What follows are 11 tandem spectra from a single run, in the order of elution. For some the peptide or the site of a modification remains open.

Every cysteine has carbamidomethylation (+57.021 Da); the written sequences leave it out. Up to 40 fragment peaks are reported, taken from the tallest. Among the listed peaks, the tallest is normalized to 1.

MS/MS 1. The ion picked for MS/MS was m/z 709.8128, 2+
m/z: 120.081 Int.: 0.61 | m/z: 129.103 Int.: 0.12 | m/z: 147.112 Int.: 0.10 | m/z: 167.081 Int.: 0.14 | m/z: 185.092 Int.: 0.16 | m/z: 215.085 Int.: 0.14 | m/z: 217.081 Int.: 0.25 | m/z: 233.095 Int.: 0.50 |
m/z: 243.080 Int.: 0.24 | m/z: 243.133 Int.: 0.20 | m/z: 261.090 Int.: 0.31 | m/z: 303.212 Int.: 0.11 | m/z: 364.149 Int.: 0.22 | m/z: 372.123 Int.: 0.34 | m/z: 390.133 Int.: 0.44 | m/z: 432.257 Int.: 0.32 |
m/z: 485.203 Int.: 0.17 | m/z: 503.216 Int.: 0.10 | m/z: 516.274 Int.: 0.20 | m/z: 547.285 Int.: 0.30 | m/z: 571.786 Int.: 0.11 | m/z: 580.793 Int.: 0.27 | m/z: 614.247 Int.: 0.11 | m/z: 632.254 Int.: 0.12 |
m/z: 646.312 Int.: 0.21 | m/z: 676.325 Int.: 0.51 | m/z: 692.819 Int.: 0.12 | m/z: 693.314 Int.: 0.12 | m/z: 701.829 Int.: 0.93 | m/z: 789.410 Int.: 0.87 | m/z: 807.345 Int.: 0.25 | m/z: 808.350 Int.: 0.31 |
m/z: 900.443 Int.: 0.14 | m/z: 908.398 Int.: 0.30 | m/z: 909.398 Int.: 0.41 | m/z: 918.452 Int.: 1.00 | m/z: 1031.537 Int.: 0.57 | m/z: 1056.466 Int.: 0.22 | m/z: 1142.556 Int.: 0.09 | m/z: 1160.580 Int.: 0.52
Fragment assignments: 120.081 [imm. F] | 129.103 [y1-H2O] | 147.112 [y1] | 217.081 [b2] | 364.149 [b3] | 807.345 [y9] | 908.398 [y10]
ID: TDFFTGGDSGSAEK, 90%
Share of listed intensity explained: 15%; Backbone bonds with an ion: 5 of 13

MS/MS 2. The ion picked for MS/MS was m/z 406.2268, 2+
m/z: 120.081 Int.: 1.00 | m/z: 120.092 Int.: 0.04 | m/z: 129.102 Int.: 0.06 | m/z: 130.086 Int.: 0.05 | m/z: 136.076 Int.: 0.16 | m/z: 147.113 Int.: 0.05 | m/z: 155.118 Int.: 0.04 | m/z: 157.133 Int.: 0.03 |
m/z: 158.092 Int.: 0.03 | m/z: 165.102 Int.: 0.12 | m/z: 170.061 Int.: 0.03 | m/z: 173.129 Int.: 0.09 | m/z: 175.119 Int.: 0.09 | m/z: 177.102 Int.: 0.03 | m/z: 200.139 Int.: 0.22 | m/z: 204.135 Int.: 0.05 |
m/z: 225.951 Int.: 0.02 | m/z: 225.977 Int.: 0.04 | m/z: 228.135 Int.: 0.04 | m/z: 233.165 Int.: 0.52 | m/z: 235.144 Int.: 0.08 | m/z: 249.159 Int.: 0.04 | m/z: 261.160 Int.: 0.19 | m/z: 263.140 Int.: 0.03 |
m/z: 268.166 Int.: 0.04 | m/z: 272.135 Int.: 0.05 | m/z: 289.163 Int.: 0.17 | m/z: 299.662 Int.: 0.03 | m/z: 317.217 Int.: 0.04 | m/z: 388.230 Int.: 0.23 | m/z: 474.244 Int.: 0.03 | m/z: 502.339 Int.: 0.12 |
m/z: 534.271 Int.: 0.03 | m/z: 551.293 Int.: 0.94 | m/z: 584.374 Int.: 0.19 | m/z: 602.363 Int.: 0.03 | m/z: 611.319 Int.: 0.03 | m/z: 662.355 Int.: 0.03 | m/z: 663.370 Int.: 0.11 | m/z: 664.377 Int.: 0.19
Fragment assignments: 120.081 [imm. F] | 136.076 [imm. Y] | 158.092 [y1-NH3] | 175.119 [y1] | 233.165 [a2] | 235.144 [int(YV-CO)] | 261.160 [b2] | 263.140 [int(YV)] | 272.135 [y3-NH3] | 289.163 [y3] | 388.230 [y4] | 534.271 [y5-NH3] | 551.293 [y5] | 664.377 [y6]
ID: FLYVGGR, 90%
Share of listed intensity explained: 70%; Backbone bonds with an ion: 5 of 6

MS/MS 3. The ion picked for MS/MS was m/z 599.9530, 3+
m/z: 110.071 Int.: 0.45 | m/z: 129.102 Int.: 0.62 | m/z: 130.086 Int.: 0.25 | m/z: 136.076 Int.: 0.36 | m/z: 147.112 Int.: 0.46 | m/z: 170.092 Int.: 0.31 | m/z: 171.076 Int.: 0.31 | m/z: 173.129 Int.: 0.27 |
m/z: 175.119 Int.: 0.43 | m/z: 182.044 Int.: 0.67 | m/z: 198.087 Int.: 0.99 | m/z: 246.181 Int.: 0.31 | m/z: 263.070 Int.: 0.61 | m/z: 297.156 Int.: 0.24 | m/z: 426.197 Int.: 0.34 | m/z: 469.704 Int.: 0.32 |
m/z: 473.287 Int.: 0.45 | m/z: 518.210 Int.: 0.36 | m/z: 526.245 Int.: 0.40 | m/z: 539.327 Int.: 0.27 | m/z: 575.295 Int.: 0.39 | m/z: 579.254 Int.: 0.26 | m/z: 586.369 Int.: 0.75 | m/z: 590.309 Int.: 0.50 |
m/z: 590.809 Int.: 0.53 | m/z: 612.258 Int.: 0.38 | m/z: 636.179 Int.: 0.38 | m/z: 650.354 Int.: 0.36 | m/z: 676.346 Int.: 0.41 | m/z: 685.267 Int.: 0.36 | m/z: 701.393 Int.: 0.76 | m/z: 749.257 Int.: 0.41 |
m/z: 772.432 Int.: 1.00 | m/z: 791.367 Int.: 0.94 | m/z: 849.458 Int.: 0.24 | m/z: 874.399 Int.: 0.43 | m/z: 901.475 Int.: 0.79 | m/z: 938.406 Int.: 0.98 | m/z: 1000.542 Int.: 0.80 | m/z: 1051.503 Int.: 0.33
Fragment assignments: 110.071 [imm. H] | 129.102 [y1-H2O] | 130.086 [y1-NH3] | 147.112 [y1] | 246.181 [y2] | 518.210 [b9²⁺] | 650.354 [y6]
ID: KM[+15.9949]DSSGFEHIFAGEVK, 85%
Share of listed intensity explained: 14%; Backbone bonds with an ion: 4 of 15
Probable second peptide in the scan: DM[+15.9949]EEDIIM[+15.9949]DTSGHFK, 3+, precursor 600.59. Ions: 263.070 [b2] | 575.295 [y5] | 636.179 [b5] | 791.367 [y7] | 938.406 [y8]

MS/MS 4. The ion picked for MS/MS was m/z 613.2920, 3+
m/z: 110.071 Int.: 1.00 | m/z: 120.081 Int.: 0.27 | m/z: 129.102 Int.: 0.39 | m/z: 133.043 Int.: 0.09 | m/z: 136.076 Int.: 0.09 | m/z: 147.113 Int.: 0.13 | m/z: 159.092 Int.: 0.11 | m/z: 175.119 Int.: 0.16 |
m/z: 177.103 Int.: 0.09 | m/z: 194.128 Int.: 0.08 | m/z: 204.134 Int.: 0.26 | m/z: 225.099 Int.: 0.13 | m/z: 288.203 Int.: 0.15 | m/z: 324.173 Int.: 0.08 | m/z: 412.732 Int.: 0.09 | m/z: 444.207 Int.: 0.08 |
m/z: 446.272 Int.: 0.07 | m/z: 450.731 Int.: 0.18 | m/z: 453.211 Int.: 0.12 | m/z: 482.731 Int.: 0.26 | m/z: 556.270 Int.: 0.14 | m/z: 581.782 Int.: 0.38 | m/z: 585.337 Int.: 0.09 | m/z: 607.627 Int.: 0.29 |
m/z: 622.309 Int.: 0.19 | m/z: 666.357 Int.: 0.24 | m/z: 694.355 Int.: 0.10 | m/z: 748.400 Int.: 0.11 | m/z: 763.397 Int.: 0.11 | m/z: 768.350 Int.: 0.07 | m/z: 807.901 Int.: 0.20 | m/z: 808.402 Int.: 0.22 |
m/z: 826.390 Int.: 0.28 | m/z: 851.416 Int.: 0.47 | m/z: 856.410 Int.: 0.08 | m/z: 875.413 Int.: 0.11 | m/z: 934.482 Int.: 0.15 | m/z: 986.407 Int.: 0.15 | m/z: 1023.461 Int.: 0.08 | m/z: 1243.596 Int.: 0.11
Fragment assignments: 110.071 [imm. H] | 120.081 [imm. F] | 133.043 [imm. C(cam)] | 136.076 [imm. Y] | 159.092 [imm. W] | 175.119 [y1] | 446.272 [y4] | 666.357 [y6] | 826.390 [y7] | 986.407 [y8]
ID: HPKGVWFCCGYTLGR, 90%
Share of listed intensity explained: 33%; Backbone bonds with an ion: 5 of 14

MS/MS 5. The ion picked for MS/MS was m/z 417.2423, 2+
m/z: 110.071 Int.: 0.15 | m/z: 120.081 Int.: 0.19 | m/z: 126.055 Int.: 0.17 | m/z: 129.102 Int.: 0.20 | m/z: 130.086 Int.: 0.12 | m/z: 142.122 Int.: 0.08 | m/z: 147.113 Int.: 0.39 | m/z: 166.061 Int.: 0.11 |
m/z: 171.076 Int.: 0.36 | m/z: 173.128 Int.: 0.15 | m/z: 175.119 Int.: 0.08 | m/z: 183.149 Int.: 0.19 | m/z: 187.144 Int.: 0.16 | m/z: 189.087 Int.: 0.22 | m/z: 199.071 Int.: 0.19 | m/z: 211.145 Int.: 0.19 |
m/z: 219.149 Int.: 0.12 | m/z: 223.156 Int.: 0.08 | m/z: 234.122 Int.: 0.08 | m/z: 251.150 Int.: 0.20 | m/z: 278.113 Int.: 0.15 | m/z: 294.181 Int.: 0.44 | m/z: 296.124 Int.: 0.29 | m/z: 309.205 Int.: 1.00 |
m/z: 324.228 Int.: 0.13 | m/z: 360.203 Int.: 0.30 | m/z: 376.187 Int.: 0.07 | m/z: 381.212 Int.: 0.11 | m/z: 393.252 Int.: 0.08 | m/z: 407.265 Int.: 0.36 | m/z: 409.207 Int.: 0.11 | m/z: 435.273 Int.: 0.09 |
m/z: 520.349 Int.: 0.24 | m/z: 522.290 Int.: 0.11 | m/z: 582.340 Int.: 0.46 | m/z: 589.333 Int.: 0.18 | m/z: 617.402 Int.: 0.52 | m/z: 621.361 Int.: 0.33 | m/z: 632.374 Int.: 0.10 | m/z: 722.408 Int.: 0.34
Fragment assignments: no assignments
ID: none found

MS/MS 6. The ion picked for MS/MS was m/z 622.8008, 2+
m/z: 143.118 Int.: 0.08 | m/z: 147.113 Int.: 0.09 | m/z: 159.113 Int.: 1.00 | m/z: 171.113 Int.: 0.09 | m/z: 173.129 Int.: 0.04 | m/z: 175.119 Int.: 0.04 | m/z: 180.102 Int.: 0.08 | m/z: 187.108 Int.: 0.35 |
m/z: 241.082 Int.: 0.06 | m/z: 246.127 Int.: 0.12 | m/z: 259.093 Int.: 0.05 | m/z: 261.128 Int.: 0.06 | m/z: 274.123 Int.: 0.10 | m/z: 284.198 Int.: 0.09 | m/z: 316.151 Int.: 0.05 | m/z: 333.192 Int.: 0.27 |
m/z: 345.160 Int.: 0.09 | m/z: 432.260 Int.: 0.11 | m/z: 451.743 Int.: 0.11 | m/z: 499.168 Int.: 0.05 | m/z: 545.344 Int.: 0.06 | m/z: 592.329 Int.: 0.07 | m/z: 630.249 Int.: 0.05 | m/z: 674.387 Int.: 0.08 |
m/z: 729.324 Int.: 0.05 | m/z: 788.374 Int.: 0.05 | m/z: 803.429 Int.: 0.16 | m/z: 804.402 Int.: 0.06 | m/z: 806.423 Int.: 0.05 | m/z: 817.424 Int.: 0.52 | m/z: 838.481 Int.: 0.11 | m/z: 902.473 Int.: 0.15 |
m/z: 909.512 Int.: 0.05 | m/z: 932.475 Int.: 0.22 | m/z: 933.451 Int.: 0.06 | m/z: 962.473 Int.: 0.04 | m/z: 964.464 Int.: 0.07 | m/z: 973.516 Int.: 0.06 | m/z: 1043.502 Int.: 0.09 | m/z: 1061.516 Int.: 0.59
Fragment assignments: no assignments
ID: unidentified

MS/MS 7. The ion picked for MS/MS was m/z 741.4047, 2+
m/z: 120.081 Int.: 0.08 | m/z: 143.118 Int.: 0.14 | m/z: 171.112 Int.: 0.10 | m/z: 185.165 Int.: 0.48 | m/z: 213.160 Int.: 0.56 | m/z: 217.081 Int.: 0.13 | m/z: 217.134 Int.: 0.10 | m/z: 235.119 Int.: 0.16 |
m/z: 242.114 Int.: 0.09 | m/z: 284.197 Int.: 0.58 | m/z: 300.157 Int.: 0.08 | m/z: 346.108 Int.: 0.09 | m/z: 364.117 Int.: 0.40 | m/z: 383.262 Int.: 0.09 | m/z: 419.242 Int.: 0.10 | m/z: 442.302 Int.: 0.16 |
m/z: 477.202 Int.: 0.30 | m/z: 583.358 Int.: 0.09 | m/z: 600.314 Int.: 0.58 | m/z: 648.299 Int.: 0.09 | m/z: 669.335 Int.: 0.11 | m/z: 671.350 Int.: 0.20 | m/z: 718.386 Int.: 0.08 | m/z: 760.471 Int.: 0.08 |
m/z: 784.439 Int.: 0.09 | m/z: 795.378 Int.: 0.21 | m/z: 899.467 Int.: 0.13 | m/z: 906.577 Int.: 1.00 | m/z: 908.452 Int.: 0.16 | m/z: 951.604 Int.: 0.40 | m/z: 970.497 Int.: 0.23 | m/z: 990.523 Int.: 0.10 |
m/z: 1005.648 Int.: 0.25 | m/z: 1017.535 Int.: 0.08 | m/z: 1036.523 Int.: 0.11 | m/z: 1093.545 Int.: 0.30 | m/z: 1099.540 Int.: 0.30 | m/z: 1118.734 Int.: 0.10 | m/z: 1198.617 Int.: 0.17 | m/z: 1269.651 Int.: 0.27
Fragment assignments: 217.081 [b2] | 442.302 [y4] | 951.604 [y8]
ID: TDEGQPWILPVVK, 65%

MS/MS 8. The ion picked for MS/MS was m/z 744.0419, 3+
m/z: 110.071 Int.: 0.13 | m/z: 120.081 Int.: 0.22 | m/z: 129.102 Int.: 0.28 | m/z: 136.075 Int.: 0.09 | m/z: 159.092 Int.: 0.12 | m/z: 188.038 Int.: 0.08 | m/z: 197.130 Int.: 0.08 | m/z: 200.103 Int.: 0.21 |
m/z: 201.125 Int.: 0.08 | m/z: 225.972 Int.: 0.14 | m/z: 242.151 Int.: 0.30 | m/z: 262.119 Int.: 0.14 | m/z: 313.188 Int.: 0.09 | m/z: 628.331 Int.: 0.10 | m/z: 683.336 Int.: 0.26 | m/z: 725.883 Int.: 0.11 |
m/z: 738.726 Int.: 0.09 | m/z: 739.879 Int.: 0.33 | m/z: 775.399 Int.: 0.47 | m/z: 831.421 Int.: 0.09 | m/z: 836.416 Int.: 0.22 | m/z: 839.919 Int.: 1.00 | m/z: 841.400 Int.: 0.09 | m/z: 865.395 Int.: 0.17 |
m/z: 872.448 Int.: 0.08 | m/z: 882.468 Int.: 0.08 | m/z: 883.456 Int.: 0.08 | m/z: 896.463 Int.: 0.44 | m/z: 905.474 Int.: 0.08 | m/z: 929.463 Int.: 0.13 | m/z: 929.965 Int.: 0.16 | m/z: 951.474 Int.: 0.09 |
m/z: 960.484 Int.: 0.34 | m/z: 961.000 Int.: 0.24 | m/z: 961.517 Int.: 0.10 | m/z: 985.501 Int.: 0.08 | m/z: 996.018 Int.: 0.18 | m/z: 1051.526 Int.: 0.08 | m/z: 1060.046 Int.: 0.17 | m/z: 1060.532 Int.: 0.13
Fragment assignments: no assignments
ID: not identified

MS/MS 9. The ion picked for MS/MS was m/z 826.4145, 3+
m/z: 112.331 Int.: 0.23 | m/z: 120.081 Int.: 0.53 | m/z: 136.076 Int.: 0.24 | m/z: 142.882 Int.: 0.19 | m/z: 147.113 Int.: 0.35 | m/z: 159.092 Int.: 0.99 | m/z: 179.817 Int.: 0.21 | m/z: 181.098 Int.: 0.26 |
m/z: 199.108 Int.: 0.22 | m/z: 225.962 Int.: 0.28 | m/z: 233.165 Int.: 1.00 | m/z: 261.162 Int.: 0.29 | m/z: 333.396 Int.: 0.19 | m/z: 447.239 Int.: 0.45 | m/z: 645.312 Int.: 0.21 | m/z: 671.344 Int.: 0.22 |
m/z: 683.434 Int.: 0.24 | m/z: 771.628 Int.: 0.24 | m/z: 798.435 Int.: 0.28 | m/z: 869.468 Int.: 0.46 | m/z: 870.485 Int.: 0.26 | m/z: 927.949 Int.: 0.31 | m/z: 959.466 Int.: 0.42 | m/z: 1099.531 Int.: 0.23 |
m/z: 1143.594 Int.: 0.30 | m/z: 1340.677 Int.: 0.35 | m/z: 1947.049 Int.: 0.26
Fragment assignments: no assignments
ID: unidentified

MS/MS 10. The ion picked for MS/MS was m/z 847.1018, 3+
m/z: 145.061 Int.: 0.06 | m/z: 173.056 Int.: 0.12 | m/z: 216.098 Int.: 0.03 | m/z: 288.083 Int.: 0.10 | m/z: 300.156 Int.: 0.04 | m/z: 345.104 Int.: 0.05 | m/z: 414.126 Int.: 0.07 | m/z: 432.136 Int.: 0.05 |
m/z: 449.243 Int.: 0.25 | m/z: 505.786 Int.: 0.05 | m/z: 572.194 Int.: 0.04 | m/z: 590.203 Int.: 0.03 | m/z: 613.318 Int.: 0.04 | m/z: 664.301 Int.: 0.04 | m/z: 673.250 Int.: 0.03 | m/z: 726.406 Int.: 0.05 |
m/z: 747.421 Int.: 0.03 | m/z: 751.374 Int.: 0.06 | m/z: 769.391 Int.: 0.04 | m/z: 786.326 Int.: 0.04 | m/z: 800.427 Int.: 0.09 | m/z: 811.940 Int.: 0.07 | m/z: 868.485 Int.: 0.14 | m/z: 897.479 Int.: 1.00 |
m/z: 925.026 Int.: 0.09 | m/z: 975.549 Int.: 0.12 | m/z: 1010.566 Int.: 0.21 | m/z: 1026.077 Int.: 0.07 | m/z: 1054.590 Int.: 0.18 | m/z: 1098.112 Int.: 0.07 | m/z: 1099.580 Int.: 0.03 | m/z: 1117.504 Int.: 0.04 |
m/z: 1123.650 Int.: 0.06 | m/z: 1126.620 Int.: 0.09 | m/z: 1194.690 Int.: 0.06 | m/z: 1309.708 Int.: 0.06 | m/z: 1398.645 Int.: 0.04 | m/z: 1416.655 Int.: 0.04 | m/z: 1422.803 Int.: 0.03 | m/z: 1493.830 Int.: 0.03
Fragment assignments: no assignments
ID: unidentified

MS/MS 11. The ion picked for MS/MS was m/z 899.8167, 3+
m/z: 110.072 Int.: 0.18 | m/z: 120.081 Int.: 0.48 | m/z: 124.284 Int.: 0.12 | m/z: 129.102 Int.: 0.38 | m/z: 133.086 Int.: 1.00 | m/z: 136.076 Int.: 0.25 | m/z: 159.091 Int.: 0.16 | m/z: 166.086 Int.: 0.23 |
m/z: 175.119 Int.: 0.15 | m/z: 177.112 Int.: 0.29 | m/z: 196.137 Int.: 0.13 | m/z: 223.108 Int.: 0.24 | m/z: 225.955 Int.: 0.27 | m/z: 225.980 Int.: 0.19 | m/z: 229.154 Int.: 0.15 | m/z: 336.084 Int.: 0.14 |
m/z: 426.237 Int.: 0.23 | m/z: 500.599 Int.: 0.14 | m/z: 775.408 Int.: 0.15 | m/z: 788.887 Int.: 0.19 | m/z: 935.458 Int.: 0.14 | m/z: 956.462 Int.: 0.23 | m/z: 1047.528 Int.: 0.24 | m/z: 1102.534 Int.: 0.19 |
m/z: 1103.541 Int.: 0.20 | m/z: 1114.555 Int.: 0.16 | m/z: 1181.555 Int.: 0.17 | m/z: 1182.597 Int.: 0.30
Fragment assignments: no assignments
ID: unassigned

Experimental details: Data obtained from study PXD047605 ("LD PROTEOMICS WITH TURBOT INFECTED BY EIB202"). organism=Scophthalmus maximus. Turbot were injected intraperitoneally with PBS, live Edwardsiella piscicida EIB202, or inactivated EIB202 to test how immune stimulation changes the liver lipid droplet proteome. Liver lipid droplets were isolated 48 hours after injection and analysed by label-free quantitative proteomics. Sample details: material: liver lipid droplets; time: 48 hours post-injection; treatment: PBS injection (control). Protease: trypsin. Acquired on Q Exactive HF with HCD.